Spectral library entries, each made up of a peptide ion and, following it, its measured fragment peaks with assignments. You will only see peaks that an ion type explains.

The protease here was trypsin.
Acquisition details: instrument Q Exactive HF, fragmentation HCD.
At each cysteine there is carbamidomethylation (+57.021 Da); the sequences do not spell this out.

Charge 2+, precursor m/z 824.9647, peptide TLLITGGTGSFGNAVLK
120.081   14 <immonium F>
129.102   48 <y1-H2O>
130.086   9 <y1-NH3>
143.117   5 <internal-AV-CO>
147.112   13 <y1>
159.076   5 <internal-TG>
171.112   5 <internal-AV>
185.164   6 <internal-VL-CO>
187.143   46 <a2>
197.128   8 <b2-H2O>
199.180   15 <internal-LL-CO>
213.159   4 <internal-VL>
215.138   100 <b2>
216.097   4 <internal-TGG>
227.174   10 <internal-LL>
260.196   10 <y2>
310.211   5 <b3-H2O>
328.223   49 <b3>
359.262   3 <y3>
430.300   5 <y4>
601.365   8 <y6>
748.436   5 <y7>
835.459   3 <y8>
892.484   10 <y9>
993.526   5 <y10>
1050.551   7 <y11>
1090.557   4 <y12-NH3>
1107.577   23 <y12>
1190.604   3 <y13-H2O>
1208.623   33 <y13>
1321.706   28 <y14>
ID confidence: 99%

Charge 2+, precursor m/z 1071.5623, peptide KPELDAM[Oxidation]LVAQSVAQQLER
101.071   30 <immonium Q>
175.118   77 <y1>
226.154   35 <b2>
304.161   16 <y2>
337.186   25 <b3-H2O>
340.184   17 <internal-PEL>
355.197   16 <b3>
455.211   20 <internal-PELD>
468.279   20 <b4>
583.307   35 <b5>
654.343   18 <b6>
737.379   12 <b7-CH4SO>
744.395   30 <y6>
801.382   14 <b7>
850.461   14 <b8-CH4SO>
930.499   24 <y8>
949.526   15 <b9-CH4SO>
1039.563   100 <precursor-CH4SO^2>
1058.557   28 <y9>
1062.557   25 <precursor-H2O^2>
1084.559   11 <b10>
1129.590   88 <y10>
1228.662   47 <y11>
1341.736   24 <y12>
1424.774   17 <y13-CH4SO>
1425.780   17 <y13-CH4SO 13C>
1495.819   18 <y14-CH4SO>
1559.811   12 <y14>
1610.835   15 <y15-CH4SO>
ID confidence: 99%

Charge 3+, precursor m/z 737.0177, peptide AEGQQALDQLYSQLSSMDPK
101.071   26 <immonium Q>
102.055   7 <immonium E>
129.102   18 <y1-H2O>
130.086   6 <y1-NH3>
136.075   92 <immonium Y>
147.112   16 <y1>
157.133   6 <internal-AL-CO>
173.091   10 <a2>
185.127   7 <internal-AL>
201.086   15 <b2>
201.122   5 <internal-LS>
214.154   19 <internal-QL-CO>
216.097   18 <internal-SQ>
223.107   4 <internal-YS-CO>
226.154   13 <y2-H2O>
229.117   4 <internal-LD>
242.148   5 <internal-QL>
244.092   14 <internal-DQ>
244.164   100 <y2>
251.101   4 <internal-YS>
258.107   4 <b3>
329.180   7 <internal-SQL>
357.175   9 <internal-LDQ>
359.189   6 <y3>
386.165   6 <b4>
428.211   5 <internal-QALD>
496.208   4 <b5-H2O>
514.223   6 <b5>
577.262   7 <y5>
585.260   7 <b6>
664.294   22 <y6>
698.345   7 <b7>
777.375   13 <y7>
813.368   5 <b8>
905.432   4 <y8>
941.428   10 <b9>
992.467   12 <y9>
1054.510   6 <b10>
1155.526   7 <y10>
ID confidence: 99%